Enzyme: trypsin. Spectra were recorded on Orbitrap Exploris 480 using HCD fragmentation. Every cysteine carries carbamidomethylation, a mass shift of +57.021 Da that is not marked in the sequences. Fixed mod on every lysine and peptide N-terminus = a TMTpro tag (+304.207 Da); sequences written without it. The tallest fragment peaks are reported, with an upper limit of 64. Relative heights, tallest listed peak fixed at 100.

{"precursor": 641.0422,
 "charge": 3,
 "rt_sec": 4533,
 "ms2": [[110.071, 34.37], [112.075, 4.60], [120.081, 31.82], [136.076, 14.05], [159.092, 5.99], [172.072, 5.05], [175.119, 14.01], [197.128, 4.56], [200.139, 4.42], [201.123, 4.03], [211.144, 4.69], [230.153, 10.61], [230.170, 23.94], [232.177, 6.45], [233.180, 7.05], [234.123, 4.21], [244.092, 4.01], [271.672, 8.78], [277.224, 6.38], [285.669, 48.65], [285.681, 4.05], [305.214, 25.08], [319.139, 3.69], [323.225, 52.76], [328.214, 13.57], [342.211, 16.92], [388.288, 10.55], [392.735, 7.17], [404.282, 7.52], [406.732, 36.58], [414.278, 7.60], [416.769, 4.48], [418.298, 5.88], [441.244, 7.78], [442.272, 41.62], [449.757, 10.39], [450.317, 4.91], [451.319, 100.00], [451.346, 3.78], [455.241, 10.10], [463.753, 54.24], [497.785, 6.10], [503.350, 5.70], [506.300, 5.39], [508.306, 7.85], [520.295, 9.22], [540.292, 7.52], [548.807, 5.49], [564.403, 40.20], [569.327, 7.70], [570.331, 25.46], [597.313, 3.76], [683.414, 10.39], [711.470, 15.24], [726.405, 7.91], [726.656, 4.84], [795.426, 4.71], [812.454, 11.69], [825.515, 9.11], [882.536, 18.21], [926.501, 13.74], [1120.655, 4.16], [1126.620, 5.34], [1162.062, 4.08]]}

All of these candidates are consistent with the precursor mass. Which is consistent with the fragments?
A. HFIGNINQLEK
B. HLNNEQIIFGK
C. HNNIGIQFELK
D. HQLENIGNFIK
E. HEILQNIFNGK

HQLENIGNFIK (D). Looking at matched b and y ions, we get 2 for A, 3 for B, 4 for C, 16 for D and 4 for E.

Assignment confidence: 99%
Peaks accounted for:
- 451.32: y1
- 463.75: b5 2+
- 285.67: b2 2+
- 442.27: b1
- 564.40: y2
- 406.73: b4 2+
- 110.07: H immonium
- 120.08: F immonium
- 570.33: b2
- 305.21: tag ion
- 882.54: y5
- 342.21: b3 2+
- 711.47: y3
- 926.50: b5
- 812.45: b4
- 683.41: b3
- 455.24: b5-NH3 2+
- 520.30: b6 2+
- 825.52: y4
- 414.28: a1
- 540.29: b7-NH3 2+
- 548.81: b7 2+
- 172.07: int GN
- 795.43: b4-NH3
- 244.09: int EN
- 597.31: b8-NH3 2+
- 319.14: int GNF